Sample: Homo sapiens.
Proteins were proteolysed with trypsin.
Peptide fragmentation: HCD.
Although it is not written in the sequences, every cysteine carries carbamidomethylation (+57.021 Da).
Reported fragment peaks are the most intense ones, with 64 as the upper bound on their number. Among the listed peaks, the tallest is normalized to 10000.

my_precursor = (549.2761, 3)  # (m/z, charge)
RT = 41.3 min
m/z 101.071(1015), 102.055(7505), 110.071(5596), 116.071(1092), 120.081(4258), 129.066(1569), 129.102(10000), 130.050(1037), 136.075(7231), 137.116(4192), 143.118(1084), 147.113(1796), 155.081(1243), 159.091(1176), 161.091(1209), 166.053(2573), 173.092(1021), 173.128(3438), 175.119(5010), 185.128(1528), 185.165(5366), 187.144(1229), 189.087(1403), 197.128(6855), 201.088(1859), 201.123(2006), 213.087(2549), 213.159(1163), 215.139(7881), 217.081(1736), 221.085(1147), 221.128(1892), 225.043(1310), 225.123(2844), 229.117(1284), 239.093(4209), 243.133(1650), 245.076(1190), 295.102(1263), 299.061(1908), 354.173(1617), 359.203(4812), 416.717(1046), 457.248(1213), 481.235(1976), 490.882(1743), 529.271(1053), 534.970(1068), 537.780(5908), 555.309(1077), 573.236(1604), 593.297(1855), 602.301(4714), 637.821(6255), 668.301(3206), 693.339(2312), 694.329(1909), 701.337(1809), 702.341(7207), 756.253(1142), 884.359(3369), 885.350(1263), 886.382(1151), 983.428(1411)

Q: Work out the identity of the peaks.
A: 102.055: a1 | 175.119: y1 | 215.139: a2 | 225.123: b2-H2O | 243.133: b2 | 359.203: y5 2+ | 416.717: y6 2+ | 481.235: y7 2+ | 529.271: y8-NH3 2+ | 537.780: y8 2+ | 593.297: y9-H2O 2+ | 602.301: y9 2+ | 637.821: y10 2+ | 693.339: y11-H2O 2+ | 702.341: y11 2+

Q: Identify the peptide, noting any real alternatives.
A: {"ELEAELEDERKQ[Deamidated]R": 0.99}

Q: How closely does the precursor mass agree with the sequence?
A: By calculation the m/z is 549.2724, which means an error of +6.7 ppm.

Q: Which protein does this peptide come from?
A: Myosin-10 (MYH10, P35580), residues 1600 to 1612.

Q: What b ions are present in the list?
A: b2.